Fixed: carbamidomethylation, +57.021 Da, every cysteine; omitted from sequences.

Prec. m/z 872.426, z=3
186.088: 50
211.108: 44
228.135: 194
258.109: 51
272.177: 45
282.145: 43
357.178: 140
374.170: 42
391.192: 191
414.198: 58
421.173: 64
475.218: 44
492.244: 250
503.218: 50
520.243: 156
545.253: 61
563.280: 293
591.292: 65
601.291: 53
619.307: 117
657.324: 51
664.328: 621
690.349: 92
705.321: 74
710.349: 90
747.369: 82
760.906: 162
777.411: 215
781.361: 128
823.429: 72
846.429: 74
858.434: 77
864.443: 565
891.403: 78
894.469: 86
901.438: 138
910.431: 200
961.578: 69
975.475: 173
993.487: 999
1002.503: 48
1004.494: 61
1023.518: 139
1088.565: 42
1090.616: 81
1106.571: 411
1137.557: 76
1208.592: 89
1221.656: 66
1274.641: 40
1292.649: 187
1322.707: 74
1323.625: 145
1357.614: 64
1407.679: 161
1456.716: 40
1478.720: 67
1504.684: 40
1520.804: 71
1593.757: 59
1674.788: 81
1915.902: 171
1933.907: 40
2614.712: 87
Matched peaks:
| m/z | ion |
|---|---|
| 391.192 | y_3 |
| 492.244 | y_4 |
| 563.280 | y_5 |
| 282.145 | y_5++ |
| 664.328 | y_6 |
| 777.411 | y_7 |
| 864.443 | y_8 |
| 993.487 | y_9 |
| 1106.571 | y_10 |
| 1292.649 | y_11 |
| 1407.679 | y_12 |
| 1478.720 | y_13 |
| 228.135 | b_2 |
| 357.178 | b_3 |
| 520.243 | b_4 |
| 619.307 | b_5 |
| 690.349 | b_6 |
| 747.369 | b_7 |
| 910.431 | b_8 |
| 1023.518 | b_9 |
| 1137.557 | b_10 |
| 1208.592 | b_11 |
| 1323.625 | b_12 |
| 374.170 | y_3-NH3 |
| 475.218 | y_4-NH3 |
| 846.429 | y_8-H2O |
| 975.475 | y_9-H2O |
| 1088.565 | y_10-H2O |
| 1274.641 | y_11-H2O |
| 211.108 | b_2-NH3 |
| 503.218 | b_4-NH3 |
| 186.088 | internal NA |
| 258.109 | internal QE |
| 414.198 | internal INAD |
| 421.173 | internal QEY |
Suggested sequence: VQEYVAGYINADWIESLTATSER (99%)
Modifications: none; Chemical formula: C116H175N29O40; Monoisotopic mass: 2614.2551 Da; Explained intensity: 73%; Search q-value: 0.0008; Stretches of unproven order: V1-Q2, S21-R23

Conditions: Species sampled: Enterobacter cloacae. The sample: strain: ATCC 23355; material: cell lysate; extract: streptavidin enrichment of click-labelled proteins. The proteins had been digested by trypsin. Instrument of acquisition: Q Exactive Plus. These are deconvoluted peaks, so an ion of higher charge, the precursor included, can appear at its 1+ m/z.